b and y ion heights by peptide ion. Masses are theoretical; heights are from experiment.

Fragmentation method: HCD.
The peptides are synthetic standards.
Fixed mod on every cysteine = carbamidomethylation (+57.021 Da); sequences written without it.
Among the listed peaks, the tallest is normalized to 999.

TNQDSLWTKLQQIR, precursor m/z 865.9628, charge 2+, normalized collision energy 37
175.119  284 "y1"
216.098  286 "b2"
288.203  111 "y2"
344.156  90 "b3"
416.262  131 "y3"
443.777  20 "y7^2"
459.183  66 "b4"
536.817  44 "y8^2"
544.320  311 "y4"
546.215  48 "b5"
593.359  20 "y9^2"
636.875  42 "y10^2"
657.404  488 "y5"
659.299  19 "b6"
694.388  26 "y11^2"
758.418  17 "y12^2"
785.499  405 "y6"
815.439  17 "y13^2"
845.379  14 "b7"
886.547  878 "y7"
946.427  14 "b8"
1072.626  999 "y8"
1185.710  270 "y9"
1187.605  13 "b10"
1272.742  326 "y10"
1387.769  260 "y11"
1515.828  75 "y12"

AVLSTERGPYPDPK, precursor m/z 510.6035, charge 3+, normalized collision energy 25
147.113  22 "y1"
171.113  318 "b2"
244.166  763 "y2"
284.197  48 "b3"
358.684  1 "y6^2"
359.193  2 "y3"
371.229  11 "b4"
387.195  2 "y7^2"
407.725  1 "b8^2"
456.245  25 "y4"
456.251  25 "b9^2"
465.246  5 "y8^2"
472.277  1 "b5"
529.767  18 "y9^2"
537.783  4 "b10^2"
580.291  85 "y10^2"
601.319  1 "b6"
619.309  2 "y5"
623.807  403 "y11^2"
643.822  4 "b12^2"
680.349  999 "y12^2"
716.361  2 "y6"
729.883  18 "y13^2"
757.420  3 "b7"
773.383  6 "y7"
814.442  4 "b8"
929.484  2 "y8"
1058.526  1 "y9"
1074.558  10 "b10"
1159.574  1 "y10"

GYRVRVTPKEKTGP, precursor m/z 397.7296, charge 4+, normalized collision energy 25
116.071  328 "y1"
173.092  94 "y2"
221.092  9 "b2"
266.142  15 "y5^2"
274.140  64 "y3"
278.164  45 "b7^3"
310.515  9 "b8^3"
316.685  47 "b5^2"
353.214  176 "b9^3"
366.219  35 "b6^2"
377.193  8 "b3"
378.716  75 "y7^2"
396.228  144 "b10^3"
402.235  148 "y4"
404.575  13 "y11^3"
416.743  999 "b7^2"
438.926  139 "b11^3"
456.609  7 "y12^3"
465.269  59 "b8^2"
472.609  94 "b12^3"
491.616  766 "b13^3"
529.317  224 "b9^2"
531.277  378 "y5"
593.838  29 "b10^2"
657.886  27 "b11^2"
659.372  32 "y6"
756.425  7 "y7"

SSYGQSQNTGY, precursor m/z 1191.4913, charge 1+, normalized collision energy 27
182.081  43 "y1"
239.103  45 "y2"
338.135  117 "b3"
340.150  96 "y3"
395.156  244 "b4"
454.193  358 "y4"
523.215  755 "b5"
582.252  615 "y5"
610.247  608 "b6"
669.284  736 "y6"
738.305  776 "b7"
797.342  174 "y7"
852.348  745 "b8"
854.364  517 "y8"
953.396  999 "b9"
1010.417  209 "b10"
1017.427  670 "y9"